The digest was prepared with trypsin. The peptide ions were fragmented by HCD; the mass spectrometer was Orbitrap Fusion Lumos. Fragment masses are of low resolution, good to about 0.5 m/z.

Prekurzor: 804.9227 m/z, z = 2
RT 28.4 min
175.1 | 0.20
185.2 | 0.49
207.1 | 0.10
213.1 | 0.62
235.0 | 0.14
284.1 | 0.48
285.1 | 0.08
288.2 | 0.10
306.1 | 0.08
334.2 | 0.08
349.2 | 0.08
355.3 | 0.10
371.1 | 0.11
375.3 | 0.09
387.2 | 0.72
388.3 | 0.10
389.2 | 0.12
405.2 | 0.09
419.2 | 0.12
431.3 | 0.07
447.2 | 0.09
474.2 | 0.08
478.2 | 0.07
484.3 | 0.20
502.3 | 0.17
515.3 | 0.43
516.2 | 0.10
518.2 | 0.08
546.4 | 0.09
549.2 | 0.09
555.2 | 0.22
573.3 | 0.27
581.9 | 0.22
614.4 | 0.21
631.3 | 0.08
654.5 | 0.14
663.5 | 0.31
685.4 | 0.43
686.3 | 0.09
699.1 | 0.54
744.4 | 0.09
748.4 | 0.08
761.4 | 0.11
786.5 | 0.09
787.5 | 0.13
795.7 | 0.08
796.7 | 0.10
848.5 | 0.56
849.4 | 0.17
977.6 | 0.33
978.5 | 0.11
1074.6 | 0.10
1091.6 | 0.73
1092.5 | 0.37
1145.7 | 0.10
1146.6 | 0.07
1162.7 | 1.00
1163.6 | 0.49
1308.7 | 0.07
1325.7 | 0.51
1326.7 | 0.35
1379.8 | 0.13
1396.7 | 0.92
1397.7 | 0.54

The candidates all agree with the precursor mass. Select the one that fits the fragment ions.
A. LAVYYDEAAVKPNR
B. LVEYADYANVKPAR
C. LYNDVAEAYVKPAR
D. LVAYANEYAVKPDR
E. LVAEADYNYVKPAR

D, sequence LVAYANEYAVKPDR. The b and y ion matches total 9 for A, 5 for B, 3 for C, 21 for D and 9 for E.

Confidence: firm, 99%
Matched peaks: 1162.7 [y10] | 1396.7 [y12] | 1091.6 [y9] | 387.2 [y3] | 213.1 [b2] | 848.5 [y7] | 699.1 [y12++] | 1397.7 [y12 13C] | 1325.7 [y11] | 1163.6 [y10 13C] | 185.2 [a2] | 284.1 [b3] | 685.4 [y6] | 515.3 [y4] | 1092.5 [y9 13C] | 1326.7 [y11 13C] | 977.6 [y8] | 663.5 [y11++] | 581.9 [y10++] | 614.4 [y5 or b6-H2O] | 175.1 [y1] | 849.4 [y7 13C] | 654.5 [y11-H2O++] | 1379.8 [y12-NH3] | 419.2 [a4] | 761.4 [b7] | 516.2 [y4 13C] | 1074.6 [y9-NH3] | 388.3 [y3 13C] | 546.4 [y9++] | 744.4 [b7-NH3] | 686.3 [y6 13C] | 447.2 [b4] | 518.2 [b5] | 748.4 [y13++] | 1308.7 [y11-NH3]